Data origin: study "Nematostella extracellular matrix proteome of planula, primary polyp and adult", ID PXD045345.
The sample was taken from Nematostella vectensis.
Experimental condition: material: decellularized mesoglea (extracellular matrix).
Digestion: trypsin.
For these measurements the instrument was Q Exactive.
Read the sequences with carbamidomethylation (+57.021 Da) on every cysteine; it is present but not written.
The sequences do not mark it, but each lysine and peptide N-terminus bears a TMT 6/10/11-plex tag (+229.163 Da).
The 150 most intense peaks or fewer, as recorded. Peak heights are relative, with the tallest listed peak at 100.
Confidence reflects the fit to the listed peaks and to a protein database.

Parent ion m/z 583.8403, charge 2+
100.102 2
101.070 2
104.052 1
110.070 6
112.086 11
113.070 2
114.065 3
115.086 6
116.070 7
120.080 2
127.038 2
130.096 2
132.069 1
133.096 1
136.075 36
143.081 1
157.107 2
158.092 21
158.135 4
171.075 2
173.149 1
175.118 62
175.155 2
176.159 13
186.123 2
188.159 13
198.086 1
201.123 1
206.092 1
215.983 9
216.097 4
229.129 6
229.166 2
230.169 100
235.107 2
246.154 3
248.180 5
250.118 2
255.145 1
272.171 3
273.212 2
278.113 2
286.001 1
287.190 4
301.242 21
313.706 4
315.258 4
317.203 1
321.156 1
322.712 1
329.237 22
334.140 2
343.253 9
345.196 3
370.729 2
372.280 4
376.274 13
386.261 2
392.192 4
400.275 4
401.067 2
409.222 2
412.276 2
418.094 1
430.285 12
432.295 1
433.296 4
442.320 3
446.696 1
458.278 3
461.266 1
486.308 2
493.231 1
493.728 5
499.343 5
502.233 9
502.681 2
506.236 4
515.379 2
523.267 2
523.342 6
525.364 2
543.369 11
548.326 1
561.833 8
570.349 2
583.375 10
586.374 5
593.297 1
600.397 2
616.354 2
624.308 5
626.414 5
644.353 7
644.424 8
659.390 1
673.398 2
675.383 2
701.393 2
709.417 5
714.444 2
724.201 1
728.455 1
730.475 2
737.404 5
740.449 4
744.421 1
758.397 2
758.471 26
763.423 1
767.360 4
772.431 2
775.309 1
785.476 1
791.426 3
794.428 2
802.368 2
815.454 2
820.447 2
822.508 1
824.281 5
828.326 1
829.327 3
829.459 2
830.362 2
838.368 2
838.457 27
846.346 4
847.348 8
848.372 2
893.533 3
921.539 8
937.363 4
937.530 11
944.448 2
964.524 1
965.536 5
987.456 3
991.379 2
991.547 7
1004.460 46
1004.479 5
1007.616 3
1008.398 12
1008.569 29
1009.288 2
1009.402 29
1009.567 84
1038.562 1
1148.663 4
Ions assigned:
175.118 y1
246.154 y2
409.222 y3
523.267 y4
624.308 y5
737.404 y6
838.457 y7
329.237 b1
430.285 b2
543.369 b3
644.424 b4
758.471 b5
921.539 b6
158.092 y1-NH3
229.129 y2-NH3
392.192 y3-NH3
506.236 y4-NH3
820.447 y7-H2O
412.276 b2-H2O
525.364 b3-H2O
626.414 b4-H2O
740.449 b5-H2O
301.242 a1
515.379 a3
730.475 a5
893.533 a6
112.086 imm. R-NH3
136.075 imm. Y
230.169 cleaved tag
Interpretation: VTITNYAR
Estimated probability: 0.99
Also possible: none in contention
Elemental formula: C49[13C]4H88N13[15N]O15
Calculated monoisotopic mass: 1165.6658 Da
Neutral mass: 1165.666 Da
Order taken from the database: none